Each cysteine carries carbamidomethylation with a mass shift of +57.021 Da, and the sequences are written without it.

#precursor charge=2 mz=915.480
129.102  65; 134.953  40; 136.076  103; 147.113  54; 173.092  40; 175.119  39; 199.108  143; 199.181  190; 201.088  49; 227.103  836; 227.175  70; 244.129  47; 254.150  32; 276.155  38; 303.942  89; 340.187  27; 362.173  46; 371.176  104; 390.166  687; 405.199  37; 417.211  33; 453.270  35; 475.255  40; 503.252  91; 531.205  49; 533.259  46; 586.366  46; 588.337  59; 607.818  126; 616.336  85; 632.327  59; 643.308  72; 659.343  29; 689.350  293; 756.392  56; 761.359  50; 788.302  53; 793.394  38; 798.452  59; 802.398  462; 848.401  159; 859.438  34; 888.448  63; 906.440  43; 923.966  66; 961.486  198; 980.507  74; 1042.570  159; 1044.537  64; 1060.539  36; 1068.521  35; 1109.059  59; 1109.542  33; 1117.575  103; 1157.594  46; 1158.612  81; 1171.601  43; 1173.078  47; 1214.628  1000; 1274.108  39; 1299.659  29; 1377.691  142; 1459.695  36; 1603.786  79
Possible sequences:
* LLPEYPGVLSEVQEEK (very high, 99%)
Mods: none
Molecular formula: C83H132N18O28
Calculated monoisotopic mass: 1828.9458 Da
Source protein: Dihydrofolate reductase (Dhfr, P00375)
Position in protein: 159-174
Species: Mus musculus
Observed mass: 1828.945 Da
Fragment annotation: 129.102 (y1-H2O); 136.076 (imm. Y); 147.113 (y1); 199.108 (internal PE-CO); 199.181 (a2); 227.103 (internal PE); 227.175 (b2); 254.150 (internal PGV); 276.155 (y2); 340.187 (internal LPE); 390.166 (internal PEY); 405.199 (y3); 417.211 (internal YPGV); 453.270 (b4); 503.252 (internal LPEY); 533.259 (y4); 588.337 (a5); 607.818 (y11²⁺); 616.336 (b5); 632.327 (y5); 643.308 (internal PEYPGV); 689.350 (y12²⁺); 793.394 (y14-H2O²⁺); 802.398 (y14²⁺); 848.401 (y7); 961.486 (y8); 1117.575 (y10); 1214.628 (y11); 1377.691 (y12); 1603.786 (y14)

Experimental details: The origin of the sample is Mus musculus. Recorded for this sample: genotype: wild type; health: healthy. Cleavage enzyme: trypsin. Instrument: Q Exactive HF-X (fragmentation by HCD).